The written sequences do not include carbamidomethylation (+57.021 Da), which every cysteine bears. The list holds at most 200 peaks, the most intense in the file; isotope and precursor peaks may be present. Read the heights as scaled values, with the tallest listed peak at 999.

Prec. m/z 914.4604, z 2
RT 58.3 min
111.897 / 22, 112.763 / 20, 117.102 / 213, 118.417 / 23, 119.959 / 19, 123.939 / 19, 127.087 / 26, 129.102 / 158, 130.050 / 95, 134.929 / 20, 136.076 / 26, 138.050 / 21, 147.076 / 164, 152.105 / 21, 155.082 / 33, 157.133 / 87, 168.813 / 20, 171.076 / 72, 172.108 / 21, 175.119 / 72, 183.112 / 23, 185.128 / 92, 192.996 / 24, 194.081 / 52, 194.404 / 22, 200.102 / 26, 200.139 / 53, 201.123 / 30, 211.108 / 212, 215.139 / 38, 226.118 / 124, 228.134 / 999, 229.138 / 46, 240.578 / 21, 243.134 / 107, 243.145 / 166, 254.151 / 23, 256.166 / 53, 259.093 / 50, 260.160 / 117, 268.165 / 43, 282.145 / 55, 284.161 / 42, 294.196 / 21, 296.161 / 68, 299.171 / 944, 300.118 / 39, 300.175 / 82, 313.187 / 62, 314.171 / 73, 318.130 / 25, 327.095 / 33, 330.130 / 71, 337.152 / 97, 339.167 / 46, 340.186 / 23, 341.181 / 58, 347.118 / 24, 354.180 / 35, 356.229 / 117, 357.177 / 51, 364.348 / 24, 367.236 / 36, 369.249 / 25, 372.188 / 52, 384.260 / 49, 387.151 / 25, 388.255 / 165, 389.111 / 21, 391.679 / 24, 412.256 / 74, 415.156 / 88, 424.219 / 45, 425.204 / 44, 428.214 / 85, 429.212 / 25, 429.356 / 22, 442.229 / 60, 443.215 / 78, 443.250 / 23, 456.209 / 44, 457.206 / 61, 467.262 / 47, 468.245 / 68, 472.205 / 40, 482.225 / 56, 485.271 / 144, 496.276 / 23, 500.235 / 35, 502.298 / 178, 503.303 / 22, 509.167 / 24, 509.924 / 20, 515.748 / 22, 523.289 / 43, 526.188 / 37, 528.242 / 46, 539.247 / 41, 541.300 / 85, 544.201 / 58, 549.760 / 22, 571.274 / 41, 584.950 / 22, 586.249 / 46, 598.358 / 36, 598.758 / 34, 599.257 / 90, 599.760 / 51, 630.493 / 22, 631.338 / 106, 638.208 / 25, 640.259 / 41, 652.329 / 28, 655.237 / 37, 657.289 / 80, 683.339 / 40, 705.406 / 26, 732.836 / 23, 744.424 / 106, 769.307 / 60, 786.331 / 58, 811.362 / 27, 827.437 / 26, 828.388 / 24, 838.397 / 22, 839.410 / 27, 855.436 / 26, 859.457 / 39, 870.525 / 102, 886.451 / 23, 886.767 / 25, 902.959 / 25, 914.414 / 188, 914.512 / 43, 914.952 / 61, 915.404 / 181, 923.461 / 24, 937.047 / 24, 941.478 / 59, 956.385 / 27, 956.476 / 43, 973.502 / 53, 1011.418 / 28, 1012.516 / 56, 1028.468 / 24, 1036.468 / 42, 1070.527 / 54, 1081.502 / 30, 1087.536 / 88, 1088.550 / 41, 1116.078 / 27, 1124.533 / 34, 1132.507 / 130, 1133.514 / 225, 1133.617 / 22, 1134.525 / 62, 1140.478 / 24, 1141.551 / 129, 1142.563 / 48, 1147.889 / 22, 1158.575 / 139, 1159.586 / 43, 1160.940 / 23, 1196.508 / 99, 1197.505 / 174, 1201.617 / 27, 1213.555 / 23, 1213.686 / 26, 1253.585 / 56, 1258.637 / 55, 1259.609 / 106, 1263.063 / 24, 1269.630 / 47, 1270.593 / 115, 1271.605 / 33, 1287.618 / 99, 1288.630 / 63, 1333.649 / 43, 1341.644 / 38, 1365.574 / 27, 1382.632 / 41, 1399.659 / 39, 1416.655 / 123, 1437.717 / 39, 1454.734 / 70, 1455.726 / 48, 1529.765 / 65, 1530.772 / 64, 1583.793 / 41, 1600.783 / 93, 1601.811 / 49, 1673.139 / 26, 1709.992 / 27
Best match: VQALEEANNDLENKIQ 99%
PTMs: none
Chemical formula: C76H126N22O30
Theoretical neutral mass: 1826.9010 Da
Precursor mass error: +2.9 ppm
Share of listed intensity explained: 51%
Backbone bonds with an ion: 14 of 15
Observed mass: 1826.906 Da
Fragment assignments:
- b2, 228.134
- b3, 299.171
- b2-NH3, 211.108
- y4, 502.298
- internal NK, 243.145
- y3, 388.255
- y1, 147.076
- y4-NH3, 485.271
- y10, 1158.575
- y10-NH3, 1141.551
- y12, 1416.655
- internal NKI, 356.229
- y2, 260.160
- y11-NH3, 1270.593
- y2-NH3, 243.134
- y5, 631.338
- y6, 744.424
- y11, 1287.618
- y1-NH3, 130.050
- y14, 1600.783
- internal AL, 185.128
- y9, 1087.536
- internal ANND, 415.156
- internal AL-CO, 157.133
- b5, 541.300
- b3 M+1, 300.175
- internal ALEE, 443.215
- b4, 412.256
- internal ALE, 314.171
- internal EEA, 330.130
- internal ALE-H2O, 296.161
- y11 M+1, 1288.630
- internal QAL, 313.187
- internal NNDL, 457.206
- internal QALE, 442.229
- b3-NH3, 282.145
- a2, 200.139
- y8, 973.502
- internal ENK, 372.188
- internal LEN, 357.177
- internal EE, 259.093
- a4, 384.260
- y10-NH3 M+1, 1142.563
- b2 M+1, 229.138
- internal LEN-H2O, 339.167
- y10 M+1, 1159.586
- b5-H2O, 523.289
- y8-NH3, 956.476
- y10-NH3^2+, 571.274
- internal NDLE, 472.205
- y7, 859.457
- internal ENK-H2O, 354.180
- y11-NH3 M+1, 1271.605
- b6-H2O, 652.329
- internal QA, 200.102
- b8-NH3, 838.397
- y4 M+1, 503.303
- internal QA-CO, 172.108

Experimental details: Sample organism: Homo sapiens. Fragmentation mode: HCD.